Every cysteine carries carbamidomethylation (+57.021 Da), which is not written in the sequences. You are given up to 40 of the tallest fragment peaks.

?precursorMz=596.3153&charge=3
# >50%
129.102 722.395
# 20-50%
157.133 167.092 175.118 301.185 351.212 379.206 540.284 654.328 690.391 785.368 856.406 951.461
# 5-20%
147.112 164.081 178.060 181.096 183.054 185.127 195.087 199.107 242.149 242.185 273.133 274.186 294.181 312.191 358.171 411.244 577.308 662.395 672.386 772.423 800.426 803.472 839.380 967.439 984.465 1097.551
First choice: AIGHPTILQAMNEHVR (99%)
Calculated mass: 1785.9308 Da | Mass error: -3.8 ppm | Share of listed intensity explained: 61% | Bonds covered: 13 of 15 | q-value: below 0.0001 | Observed mass: 1785.924 Da
Peak labels: y5 at 654.328; y7 at 856.406; y6 at 785.368; y4 at 540.284; y1 at 175.118; b4 at 379.206; a2 at 157.133; b7 at 690.391; int GH-CO at 167.092; a4 at 351.212; y8 at 984.465; b8 at 803.472; int GH at 195.087; y3 at 411.244; b3 at 242.149; y9 at 1097.551; int PT-H2O at 181.096; int PT at 199.107; y8-NH3 at 967.439; b7-H2O at 672.386; b6 at 577.308; int PTI at 312.191; b2 at 185.127; int PTI-H2O at 294.181; y2 at 274.186; a7 at 662.395; y7-NH3 at 839.380

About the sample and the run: Organism: Nitrospira moscoviensis. Recorded for this sample: run type: fraction series; strain: M-1; genome: NZ_CP011801.1; material: cells; medium: NOB mineral salts medium with nitrite; setting: membrane bioreactor, steady state; extract: soluble protein fraction, high pH reversed-phase fractionated; fraction: high pH fraction 6. The proteins had been digested by trypsin. The data come from Q Exactive.